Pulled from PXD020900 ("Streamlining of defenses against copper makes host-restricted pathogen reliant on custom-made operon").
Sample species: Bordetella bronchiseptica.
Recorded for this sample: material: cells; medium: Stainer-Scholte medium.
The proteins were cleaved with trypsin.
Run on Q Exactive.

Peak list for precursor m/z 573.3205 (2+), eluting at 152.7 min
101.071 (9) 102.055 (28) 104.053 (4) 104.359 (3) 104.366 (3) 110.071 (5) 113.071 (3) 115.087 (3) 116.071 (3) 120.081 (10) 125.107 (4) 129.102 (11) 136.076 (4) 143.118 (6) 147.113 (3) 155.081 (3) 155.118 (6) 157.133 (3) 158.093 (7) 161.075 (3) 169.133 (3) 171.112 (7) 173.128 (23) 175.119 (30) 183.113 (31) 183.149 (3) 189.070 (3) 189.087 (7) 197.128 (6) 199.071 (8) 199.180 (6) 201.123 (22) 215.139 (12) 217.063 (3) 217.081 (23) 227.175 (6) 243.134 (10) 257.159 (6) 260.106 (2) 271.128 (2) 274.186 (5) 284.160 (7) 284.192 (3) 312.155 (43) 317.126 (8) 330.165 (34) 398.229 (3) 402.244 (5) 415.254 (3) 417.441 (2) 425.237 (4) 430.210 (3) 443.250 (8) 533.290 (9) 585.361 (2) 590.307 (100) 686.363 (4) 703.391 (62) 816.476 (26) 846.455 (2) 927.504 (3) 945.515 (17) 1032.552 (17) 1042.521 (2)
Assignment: LSELLGMQVR
Estimated probability: 0.99
Monoisotopic mass: 1144.6274 Da
Matched intensity: 85%
Bond coverage: 9 of 9
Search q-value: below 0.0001
Species: Bordetella bronchiseptica
Neutral mass: 1144.626 Da
Annotation: imm. Q 101.071; imm. E 102.055; imm. M 104.053; internal LG-CO 143.118; y1-NH3+ 158.093; internal GM-CO 161.075; internal LG 171.112; a2+ 173.128; y1+ 175.119; b2-H2O+ 183.113; internal GM 189.070; internal SE-CO 189.087; internal SE-H2O 199.071; internal LL-CO 199.180; b2+ 201.123; internal EL-CO 215.139; internal SE 217.081; internal LL 227.175; internal EL 243.134; y2-NH3+ 257.159; internal MQ 260.106; y2+ 274.186; b3-H2O+ 312.155; internal GMQ 317.126; b3+ 330.165; y3+ 402.244; a4+ 415.254; b4-H2O+ 425.237; internal LGMQ 430.210; b4+ 443.250; y4+ 533.290; y5+ 590.307; y6-NH3+ 686.363; y6+ 703.391; y7+ 816.476; y8-H2O+ 927.504; y8+ 945.515; y9+ 1032.552